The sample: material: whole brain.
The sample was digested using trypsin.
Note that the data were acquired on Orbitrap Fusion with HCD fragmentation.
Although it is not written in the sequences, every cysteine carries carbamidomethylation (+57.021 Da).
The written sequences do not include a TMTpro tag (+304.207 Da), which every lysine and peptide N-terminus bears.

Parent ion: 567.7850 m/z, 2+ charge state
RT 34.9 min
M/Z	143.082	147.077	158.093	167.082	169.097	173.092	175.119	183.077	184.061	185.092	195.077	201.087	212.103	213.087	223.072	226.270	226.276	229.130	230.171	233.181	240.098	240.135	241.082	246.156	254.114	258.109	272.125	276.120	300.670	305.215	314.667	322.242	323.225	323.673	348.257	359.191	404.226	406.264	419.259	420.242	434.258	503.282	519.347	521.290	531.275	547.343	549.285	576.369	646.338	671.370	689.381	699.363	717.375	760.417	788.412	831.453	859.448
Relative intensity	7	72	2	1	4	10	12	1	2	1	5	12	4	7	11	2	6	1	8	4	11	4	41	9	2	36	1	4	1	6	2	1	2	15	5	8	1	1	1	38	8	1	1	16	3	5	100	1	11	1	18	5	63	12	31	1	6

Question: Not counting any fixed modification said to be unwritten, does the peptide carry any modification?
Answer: None to report.

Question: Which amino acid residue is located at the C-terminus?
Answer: Glutamine, written Q.

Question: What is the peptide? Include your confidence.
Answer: DEPAAAEQ (0.99)

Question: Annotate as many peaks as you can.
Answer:
ion	m/z
internal-AA	143.082
y1	147.077
internal-PA	169.097
internal-AE-CO	173.092
internal-AE-H2O	183.077
internal-AE	201.087
internal-PAA	240.135
internal-AAE-H2O	254.114
y2-H2O	258.109
internal-AAE	272.125
y2	276.120
tag ion	305.215
b1	420.242
a2	521.290
b2-H2O	531.275
b2	549.285
b3	646.338
a4	689.381
b4-H2O	699.363
b4	717.375
a5	760.417
b5	788.412
a6	831.453
b6	859.448

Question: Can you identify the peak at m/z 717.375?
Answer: The peak at m/z 717.375 comes from b4, that is, the first 4 residues (DEPA), charge 1+.

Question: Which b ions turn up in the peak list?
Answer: b1, b2, b3, b4, b5 and b6.

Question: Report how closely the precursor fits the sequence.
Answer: The calculated m/z equals 567.7835; accordingly, the error equals +2.6 ppm.